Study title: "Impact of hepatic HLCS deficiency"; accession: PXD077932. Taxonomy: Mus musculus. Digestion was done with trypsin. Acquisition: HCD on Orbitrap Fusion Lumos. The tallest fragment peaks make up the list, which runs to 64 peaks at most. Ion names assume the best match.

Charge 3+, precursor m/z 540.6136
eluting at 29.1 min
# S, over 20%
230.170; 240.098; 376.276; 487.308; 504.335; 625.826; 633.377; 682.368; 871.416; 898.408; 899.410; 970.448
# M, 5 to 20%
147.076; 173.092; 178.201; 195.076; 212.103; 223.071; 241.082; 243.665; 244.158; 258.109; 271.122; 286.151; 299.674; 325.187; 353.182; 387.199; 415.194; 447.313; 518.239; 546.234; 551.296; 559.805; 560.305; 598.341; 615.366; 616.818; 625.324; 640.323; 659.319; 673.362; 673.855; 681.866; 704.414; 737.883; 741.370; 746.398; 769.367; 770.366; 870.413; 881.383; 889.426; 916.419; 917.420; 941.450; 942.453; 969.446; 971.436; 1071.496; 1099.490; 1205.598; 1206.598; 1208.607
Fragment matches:
y1 376.276
y2 504.335
b2-18 240.098
y2-17 487.308
cleaved tag 230.170
b7-18 898.408
y3 633.377
b3-18 353.182
y8^2+ 625.324
y9^2+ 681.866
y4 704.414
y3-18 615.366
b8-18 969.446
b2 258.109
y2-17^2+ 244.158
internal-MREE 546.234
b2-17 241.082
b6-18 769.367
y7^2+ 559.805
b5-18 640.323
b7 M+1 917.420
internal-RE 286.151
internal-REE 415.194
b7 916.419
y7-17^2+ 551.296
Proposed sequence: EQLMREEAEQK(tmt)
Est. probability: 99%
Modifications: a TMT 6/10/11-plex tag on K11 | Elemental formula: C64[13C]4H115N18[15N]O24S | Monoisotopic mass: 1618.8188 Da | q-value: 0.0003 | Organism: Mus musculus | Observed mass: 1618.819 Da | Order taken from the database: E1-Q2, R5-E7